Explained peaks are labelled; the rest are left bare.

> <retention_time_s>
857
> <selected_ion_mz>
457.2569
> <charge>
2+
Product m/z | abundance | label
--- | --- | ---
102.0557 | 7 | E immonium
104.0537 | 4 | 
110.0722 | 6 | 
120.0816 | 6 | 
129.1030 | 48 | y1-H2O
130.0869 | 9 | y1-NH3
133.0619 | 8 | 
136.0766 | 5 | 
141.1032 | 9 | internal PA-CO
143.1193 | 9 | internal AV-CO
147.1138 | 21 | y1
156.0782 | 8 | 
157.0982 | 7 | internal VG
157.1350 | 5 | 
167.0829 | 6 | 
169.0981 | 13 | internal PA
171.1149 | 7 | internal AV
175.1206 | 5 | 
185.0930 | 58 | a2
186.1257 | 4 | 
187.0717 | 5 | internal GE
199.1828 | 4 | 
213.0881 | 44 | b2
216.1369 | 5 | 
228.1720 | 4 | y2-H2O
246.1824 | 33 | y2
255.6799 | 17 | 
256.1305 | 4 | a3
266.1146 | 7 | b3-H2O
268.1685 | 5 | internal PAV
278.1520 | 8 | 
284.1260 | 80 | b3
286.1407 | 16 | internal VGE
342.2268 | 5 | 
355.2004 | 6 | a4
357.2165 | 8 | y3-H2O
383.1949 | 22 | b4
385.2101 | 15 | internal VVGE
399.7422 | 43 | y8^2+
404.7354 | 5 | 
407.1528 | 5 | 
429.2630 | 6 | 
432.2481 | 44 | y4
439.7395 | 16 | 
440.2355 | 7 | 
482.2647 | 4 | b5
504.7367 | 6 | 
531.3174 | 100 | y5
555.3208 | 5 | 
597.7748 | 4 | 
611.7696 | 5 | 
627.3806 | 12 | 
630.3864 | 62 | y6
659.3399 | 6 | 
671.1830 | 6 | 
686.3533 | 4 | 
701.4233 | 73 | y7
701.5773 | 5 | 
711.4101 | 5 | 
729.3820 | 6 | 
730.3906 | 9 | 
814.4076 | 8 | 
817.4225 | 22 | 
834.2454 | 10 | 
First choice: DPAVVGEVK (0.99)
Formula: C40H68N10O14
Error: +8.3 ppm
Share of listed intensity explained: 76%

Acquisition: Species: Desulfofundulus sp. TPOSR. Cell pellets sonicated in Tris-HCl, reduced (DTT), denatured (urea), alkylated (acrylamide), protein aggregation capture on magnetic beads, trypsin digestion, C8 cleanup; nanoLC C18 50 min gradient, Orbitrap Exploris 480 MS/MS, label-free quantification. The protease used was trypsin. The instrument in this experiment was Orbitrap Exploris 480; ions were fragmented by HCD.